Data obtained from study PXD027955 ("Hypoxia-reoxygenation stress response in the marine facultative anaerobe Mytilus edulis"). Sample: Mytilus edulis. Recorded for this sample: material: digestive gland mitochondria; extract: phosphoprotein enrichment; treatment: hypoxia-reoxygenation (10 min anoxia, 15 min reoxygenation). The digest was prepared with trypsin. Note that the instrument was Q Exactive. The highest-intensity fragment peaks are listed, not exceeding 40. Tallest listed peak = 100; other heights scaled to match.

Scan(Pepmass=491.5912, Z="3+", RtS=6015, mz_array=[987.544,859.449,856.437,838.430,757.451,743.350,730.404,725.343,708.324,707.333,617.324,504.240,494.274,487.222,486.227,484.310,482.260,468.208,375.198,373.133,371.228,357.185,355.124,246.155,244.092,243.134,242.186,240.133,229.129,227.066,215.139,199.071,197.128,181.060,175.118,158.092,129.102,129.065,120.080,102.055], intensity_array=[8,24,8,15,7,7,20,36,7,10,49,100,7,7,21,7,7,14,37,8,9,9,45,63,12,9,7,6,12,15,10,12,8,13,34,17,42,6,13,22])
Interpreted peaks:
| m/z | ion |
|---|---|
| 102.055 | a1 |
| 158.092 | y1-NH3 |
| 175.118 | y1 |
| 215.139 | int EL-CO |
| 227.066 | b2-H2O |
| 229.129 | y2-NH3 |
| 242.186 | int LK |
| 243.134 | int EL |
| 244.092 | int DQ |
| 246.155 | y2 |
| 355.124 | b3-H2O |
| 357.185 | y3-H2O |
| 371.228 | int LKE |
| 373.133 | b3 |
| 375.198 | y3 |
| 468.208 | b4-H2O |
| 484.310 | int LKEL |
| 486.227 | y4-H2O |
| 494.274 | y8(2+) |
| 504.240 | y4 |
| 617.324 | y5 |
| 725.343 | b6-H2O |
| 730.404 | y6 |
| 743.350 | b6 |
| 838.430 | b7-H2O |
| 856.437 | b7 |
| 859.449 | y7 |
| 987.544 | y8 |
Putative IDs:
1) EDQLKELLEEAR | secure
Modified residues: none; Formula: C62H105N17O24; Calculated monoisotopic mass: 1471.7518 Da; Error: -0.0 ppm; Matched intensity: 82%; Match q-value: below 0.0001; Protein: ATPeV1E (MEDL_6893, A0A8S3Q8I9); Residues: 88-99; Neutral mass: 1471.752 Da; Order taken from the database: E1-Q3